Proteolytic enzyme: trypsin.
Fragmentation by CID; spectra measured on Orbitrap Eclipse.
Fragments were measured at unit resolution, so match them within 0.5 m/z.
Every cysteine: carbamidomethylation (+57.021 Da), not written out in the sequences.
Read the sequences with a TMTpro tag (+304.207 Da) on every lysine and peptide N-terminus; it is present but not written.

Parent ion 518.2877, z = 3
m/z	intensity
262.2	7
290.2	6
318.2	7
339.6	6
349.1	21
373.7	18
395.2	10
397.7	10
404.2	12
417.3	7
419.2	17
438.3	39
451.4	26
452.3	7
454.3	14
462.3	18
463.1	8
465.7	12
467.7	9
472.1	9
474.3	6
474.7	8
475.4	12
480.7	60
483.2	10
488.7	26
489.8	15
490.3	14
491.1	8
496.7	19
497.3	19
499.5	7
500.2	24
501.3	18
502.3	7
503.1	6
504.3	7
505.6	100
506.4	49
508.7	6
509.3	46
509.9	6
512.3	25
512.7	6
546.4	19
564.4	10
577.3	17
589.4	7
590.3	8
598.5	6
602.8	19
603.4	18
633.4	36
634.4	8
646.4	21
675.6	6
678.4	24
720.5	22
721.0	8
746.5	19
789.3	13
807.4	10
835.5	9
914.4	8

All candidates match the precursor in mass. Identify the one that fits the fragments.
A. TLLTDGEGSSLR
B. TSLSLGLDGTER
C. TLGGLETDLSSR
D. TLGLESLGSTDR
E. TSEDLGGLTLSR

Option C.

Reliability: confident
Identified fragments: 262.2 (y2); 349.1 (y3); 462.3 (y4); 577.3 (y5); 678.4 (y6); 339.6 (y6++); 807.4 (y7); 404.2 (y7++); 633.4 (b4); 746.5 (b5); 438.3 (b6++); 546.4 (b8++); 602.8 (b9++); 646.4 (b10++); 512.3 (p-H2O+++); 634.4 (b4 13C)